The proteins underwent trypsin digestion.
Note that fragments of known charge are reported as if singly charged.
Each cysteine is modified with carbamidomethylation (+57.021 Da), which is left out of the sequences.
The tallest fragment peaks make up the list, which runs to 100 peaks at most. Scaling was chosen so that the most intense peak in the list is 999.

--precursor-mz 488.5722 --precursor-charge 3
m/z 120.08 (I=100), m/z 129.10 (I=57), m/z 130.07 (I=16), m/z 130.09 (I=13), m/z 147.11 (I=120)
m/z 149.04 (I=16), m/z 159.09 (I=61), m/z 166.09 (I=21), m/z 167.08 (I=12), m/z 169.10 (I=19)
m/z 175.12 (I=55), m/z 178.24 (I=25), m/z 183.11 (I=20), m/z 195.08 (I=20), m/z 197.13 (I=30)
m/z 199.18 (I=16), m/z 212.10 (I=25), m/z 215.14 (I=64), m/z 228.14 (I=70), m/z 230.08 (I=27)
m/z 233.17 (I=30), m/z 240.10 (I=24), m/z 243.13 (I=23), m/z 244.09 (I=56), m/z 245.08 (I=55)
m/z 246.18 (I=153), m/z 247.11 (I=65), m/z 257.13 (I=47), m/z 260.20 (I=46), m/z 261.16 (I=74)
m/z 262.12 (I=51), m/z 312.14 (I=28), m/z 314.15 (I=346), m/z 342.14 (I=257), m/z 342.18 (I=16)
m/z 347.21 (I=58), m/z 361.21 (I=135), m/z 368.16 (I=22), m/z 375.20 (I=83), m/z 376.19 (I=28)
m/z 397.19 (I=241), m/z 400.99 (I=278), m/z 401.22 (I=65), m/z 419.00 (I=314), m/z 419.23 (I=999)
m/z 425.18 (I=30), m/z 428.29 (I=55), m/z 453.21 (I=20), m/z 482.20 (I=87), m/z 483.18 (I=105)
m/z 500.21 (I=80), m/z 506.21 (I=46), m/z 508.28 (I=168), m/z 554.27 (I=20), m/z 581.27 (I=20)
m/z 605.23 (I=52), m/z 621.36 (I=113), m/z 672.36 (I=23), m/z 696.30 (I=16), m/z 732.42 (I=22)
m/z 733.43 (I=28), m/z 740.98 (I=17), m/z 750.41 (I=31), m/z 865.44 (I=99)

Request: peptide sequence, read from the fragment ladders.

The neutral mass is 1462.695 Da for the 3+ precursor at m/z 488.5722.

y ladder, read from the C-terminal end, beginning with water plus a proton (19.018):
y1 147.11: +128.09 = K
y2 246.18: +99.07 = V
y3 361.21: +115.03 = D
y4 508.28: +147.07 = F
y5 621.36: +113.08 = L/I
y6 750.41: +129.05 = E
y7 865.44: +115.03 = D
MH+ exceeds the last y ion by 598.26, corresponding to a gap of unknown composition

b ladder from the N-terminus, baseline proton = 1.007:
b2 257.13: +256.12 = tentatively Q + Q
b4 500.21: +243.08 = a gap (could be D + Q, or E + N, in either order)

The complement of y 865.44 lies 99.06 from b 500.21: V

These steps get as far as <256.12><243.08>VDELFDVK, leaving the gaps open. Read L as L or I.

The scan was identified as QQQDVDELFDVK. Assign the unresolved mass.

QQ accounts for the 256.12 gap (calc. 256.117).
QD accounts for the 243.08 gap (calc. 243.086).
Calculated mass 1462.694 Da; observed 1462.695 Da.

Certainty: confident, 99%
Peaks accounted for: 147.11 y1; 246.18 y2; 361.21 y3; 508.28 y4; 621.36 y5; 750.41 y6; 865.44 y7; 257.13 b2; 500.21 b4; 129.10 y1-H2O; 130.09 y1-NH3; 240.10 b2-NH3; 368.16 b3-NH3; 482.20 b4-H2O; 483.18 b4-NH3; 581.27 b5-H2O; 696.30 b6-H2O; 376.19 internal LFD; 120.08 imm. F